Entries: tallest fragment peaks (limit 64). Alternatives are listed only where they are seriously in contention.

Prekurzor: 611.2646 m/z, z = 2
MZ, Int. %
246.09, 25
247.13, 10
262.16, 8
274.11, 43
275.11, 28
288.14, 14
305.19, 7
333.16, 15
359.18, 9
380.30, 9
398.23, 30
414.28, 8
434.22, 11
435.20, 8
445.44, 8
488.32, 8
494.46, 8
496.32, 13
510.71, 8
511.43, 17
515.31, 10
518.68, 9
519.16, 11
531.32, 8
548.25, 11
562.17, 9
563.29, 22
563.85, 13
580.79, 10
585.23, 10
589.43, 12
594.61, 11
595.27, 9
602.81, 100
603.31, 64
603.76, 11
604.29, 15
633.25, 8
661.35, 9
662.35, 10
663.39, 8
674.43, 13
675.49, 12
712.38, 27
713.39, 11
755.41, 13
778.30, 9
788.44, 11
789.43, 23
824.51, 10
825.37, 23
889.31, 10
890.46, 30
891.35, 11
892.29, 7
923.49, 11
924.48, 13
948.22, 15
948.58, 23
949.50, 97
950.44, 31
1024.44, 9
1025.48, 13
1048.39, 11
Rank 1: SWGNDNSWGAK [secure]
Elemental formula: C53H72N16O18
Backbone bonds with an ion: 3 of 10
Annotation: {"246.09": "a2", "274.11": "b2", "548.25": "y5", "662.35": "y6", "674.43": "b6", "948.58": "y9"}

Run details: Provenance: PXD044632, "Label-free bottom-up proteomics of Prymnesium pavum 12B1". The sample derives from Prymnesium parvum. Sample conditions: strain: 12B1; material: lyophilized cell pellet; extract: tryptic peptides (urea/SDS lysate). The peptides result from digestion with trypsin. Fragmentation by CID; spectra measured on Orbitrap Fusion. Fragment masses are of low resolution, good to about 0.5 m/z.